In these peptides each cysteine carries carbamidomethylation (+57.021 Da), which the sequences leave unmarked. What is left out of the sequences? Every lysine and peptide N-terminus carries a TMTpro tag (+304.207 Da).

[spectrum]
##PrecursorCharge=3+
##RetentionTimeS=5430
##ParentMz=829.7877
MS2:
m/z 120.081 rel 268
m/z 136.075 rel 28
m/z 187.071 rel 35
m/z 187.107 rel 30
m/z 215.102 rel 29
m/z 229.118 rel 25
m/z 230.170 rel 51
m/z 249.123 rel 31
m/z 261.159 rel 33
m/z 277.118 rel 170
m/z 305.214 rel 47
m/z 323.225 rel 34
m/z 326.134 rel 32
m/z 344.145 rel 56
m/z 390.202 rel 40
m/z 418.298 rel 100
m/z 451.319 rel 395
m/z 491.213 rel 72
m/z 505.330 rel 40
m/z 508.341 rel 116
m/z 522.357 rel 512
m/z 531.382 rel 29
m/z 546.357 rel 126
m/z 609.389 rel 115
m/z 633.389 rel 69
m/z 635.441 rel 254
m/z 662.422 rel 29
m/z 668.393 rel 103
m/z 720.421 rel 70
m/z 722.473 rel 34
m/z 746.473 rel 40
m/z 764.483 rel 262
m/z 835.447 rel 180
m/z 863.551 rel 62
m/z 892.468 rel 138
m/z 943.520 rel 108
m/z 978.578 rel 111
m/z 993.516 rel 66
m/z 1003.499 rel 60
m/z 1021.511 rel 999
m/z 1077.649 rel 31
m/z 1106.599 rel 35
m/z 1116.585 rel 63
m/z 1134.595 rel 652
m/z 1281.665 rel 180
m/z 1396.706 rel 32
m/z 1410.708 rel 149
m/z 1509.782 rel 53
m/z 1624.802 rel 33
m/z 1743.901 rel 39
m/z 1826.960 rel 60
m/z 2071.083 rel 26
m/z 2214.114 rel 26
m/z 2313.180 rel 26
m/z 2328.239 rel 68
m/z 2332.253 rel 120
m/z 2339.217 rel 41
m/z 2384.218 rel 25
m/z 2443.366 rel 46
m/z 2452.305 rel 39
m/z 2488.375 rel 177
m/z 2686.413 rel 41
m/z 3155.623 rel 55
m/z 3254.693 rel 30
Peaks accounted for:
  451.319 y1 +K
  522.357 y2 +A
  635.441 y3 +I
  764.483 y4 +E
  863.551 y5 +V
  978.578 y6 +D
  1077.649 y7 +V
  418.298 b1 +L
  546.357 b2 +Q
  633.389 b3 +S
  720.421 b4 +S
  835.447 b5 +D
  892.468 b6 +G
  1021.511 b7 +E
  1134.595 b8 +I
  1281.665 b9 +F
  1410.708 b10 +E
  1509.782 b11 +V
  1624.802 b12 +D
  505.330 y2-NH3
  746.473 y4-H2O
  1003.499 b7-H2O
  1116.585 b8-H2O
  993.516 a7
  1106.599 a8
  187.071 internal GE
  187.107 internal VD-CO
  215.102 internal VD
  229.118 internal EV
  249.123 internal FE-CO
  261.159 internal IF
  277.118 internal FE
  326.134 internal EVD-H2O
  344.145 internal EVD
  390.202 internal EIF
  491.213 internal FEVD
  120.081 imm. F
  305.214 tag ion
Best candidate: LQSSDGEIFEVDVEIAK - 99%
PTMs: only the fixed ones | Molecular formula: C98[13C]14H181N21[15N]4O37 | Monoisotopic mass: 2486.3401 Da | Mass error: +0.5 ppm | Cleavages seen: 16 of 16 | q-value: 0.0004 | Stretches of unproven order: none

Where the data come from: The sample was prepared from Rattus norvegicus. The sample: material: hippocampus; time: young adult (8 weeks old at start); tmt mix: ethanol gavage and water gavage rats; fraction: 18. The protease here was trypsin. Acquisition instrument: Q Exactive HF.